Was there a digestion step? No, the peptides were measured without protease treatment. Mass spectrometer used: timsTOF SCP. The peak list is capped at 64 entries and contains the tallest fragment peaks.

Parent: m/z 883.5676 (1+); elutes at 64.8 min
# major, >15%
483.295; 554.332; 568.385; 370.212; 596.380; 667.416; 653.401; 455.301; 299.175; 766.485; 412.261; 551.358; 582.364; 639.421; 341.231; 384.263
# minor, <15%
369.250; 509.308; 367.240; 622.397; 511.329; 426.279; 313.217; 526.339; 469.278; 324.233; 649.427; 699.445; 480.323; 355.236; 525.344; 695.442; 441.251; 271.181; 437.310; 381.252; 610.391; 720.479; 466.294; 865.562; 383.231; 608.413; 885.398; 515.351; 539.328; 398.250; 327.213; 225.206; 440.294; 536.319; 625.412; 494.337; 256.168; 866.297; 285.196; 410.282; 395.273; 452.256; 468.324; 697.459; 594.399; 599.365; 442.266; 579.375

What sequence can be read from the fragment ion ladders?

The uncharged mass of the precursor at m/z 883.5676 (1+) is 882.560 Da.

With a proton (1.007) as the starting point, the b ladder from the N-terminus reads:
b(n) 256.168: +255.161 = a gap that may be R + V (this step gives no order)
b(n) 369.250: +113.082 = L/I
b(n) 426.279: +57.029 = G
b(n) 483.295: +57.016 = G
b(n) 596.380: +113.085 = L/I
b(n) 667.416: +71.036 = A
b(n) 766.485: +99.069 = V
From the last b ion to the whole peptide (MH+ - H2O): 99.07 = V

What the steps support is {255.161}LGGLAVV; they leave the rest open. Each L may be isoleucine.

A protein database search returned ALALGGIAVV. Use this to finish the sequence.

ALA weighs 255.158, for the gap of 255.161.
The whole peptide comes to 882.554 Da, against 882.560 measured.

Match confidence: fairly high
Lower-ranked matches: ALGGVLVGVV - very low
Peak assignments under the best match:
mz,ion
699.445,y8
256.168,b3 +ALA
369.250,b4 +L
426.279,b5 +G
483.295,b6 +G
596.380,b7 +I
667.416,b8 +A
766.485,b9 +V
455.301,a6
568.385,a7
639.421,a8
865.562,precursor-H2O
299.175,int ALGG
355.236,int LALG